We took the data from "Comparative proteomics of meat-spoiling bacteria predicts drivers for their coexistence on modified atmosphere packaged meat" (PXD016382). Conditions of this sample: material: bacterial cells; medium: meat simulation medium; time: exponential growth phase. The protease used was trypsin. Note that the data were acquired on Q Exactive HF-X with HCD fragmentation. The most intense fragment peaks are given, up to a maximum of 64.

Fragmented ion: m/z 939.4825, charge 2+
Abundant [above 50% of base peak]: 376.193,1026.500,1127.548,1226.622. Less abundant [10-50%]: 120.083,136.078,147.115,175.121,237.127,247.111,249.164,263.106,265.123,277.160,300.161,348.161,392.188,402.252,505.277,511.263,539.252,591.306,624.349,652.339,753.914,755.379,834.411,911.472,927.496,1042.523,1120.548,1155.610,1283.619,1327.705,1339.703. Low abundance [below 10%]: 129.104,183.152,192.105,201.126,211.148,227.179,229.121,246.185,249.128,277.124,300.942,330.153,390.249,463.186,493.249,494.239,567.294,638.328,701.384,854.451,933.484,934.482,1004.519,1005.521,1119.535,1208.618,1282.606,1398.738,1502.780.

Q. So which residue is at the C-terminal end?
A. Arginine (R).

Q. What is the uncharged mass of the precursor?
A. The m/z less the proton mass (1.00728), all multiplied by 2, is 1876.950 Da.

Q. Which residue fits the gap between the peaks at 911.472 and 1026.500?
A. The gap is 115.028, which matches asparagine (N) with deamidation, residue mass 115.027.

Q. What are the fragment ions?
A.
  120.083 imm(F)
  136.078 imm(Y)
  175.121 y1
  201.126 internal VT
  229.121 internal DL
  249.164 internal LY-CO
  263.106 b2
  277.160 internal LY
  376.193 b3
  392.188 internal DLY
  511.263 a4
  539.252 b4
  567.294 y4
  624.349 a5
  652.339 b5
  755.379 y6
  854.451 y7
  911.472 y8
  1026.500 y9
  1127.548 y10
  1208.618 y11-H2O
  1226.622 y11
  1339.703 y12
  1502.780 y13

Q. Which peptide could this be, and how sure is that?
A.
1. FDLYIVTN[Deamidated]GVSTTQYR, 0.99

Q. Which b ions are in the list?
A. b2, b3, b4 and b5.

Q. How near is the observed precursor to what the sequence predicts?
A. The calculated m/z equals 939.4676; accordingly, the error equals +15.8 ppm.

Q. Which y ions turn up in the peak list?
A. y1, y4, y6, y7, y8, y9, y10, y11, y12 and y13.